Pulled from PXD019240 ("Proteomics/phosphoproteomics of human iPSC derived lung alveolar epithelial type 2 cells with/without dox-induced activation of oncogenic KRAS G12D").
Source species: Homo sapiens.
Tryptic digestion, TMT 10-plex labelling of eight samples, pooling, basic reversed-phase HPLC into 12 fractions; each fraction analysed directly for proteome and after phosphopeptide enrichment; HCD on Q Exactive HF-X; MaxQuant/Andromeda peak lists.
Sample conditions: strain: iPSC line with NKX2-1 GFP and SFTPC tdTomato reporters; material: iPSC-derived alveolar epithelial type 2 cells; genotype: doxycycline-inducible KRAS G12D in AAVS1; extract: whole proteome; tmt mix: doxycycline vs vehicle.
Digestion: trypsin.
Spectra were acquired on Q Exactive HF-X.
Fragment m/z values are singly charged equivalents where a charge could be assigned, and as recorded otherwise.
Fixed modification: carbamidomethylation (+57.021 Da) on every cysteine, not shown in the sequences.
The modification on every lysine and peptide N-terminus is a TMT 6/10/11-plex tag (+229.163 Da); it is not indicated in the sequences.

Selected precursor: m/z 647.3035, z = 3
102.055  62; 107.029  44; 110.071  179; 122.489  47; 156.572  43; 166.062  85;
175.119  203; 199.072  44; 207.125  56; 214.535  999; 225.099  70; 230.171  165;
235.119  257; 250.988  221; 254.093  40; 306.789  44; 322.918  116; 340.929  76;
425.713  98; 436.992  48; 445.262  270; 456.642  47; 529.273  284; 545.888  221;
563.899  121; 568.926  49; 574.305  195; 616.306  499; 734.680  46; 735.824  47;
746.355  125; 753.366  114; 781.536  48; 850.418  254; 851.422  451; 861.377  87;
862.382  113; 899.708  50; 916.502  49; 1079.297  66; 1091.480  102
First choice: SGAEGDDTGAPHSPQER
Est. probability: 99%
Modifications: only the fixed ones
Elemental formula: C75[13C]4H123N24[15N]O32
Error: +0.8 ppm
Share of listed intensity explained: 41%
Backbone bonds with an ion: 9 of 16
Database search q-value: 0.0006
From protein: HEAT repeat-containing protein 6 (HEATR6, Q6AI08)
Species: Homo sapiens
Order not fixed by the main ion series: S1-A3, G5-D6, T8-A10, P14-E16
Labelled peaks: {"y1 +R": 175.119, "y4 +PQE": 529.273, "y5 +S": 616.306, "y6 +H": 753.366, "y7 +P": 850.418, "y7^2+": 425.713, "b3 +SGA": 445.262, "b4 +E": 574.305, "b6 +GD": 746.355, "b7 +D": 861.377, "imm(E)": 102.055, "imm(H)": 110.071, "intact tag": 230.171}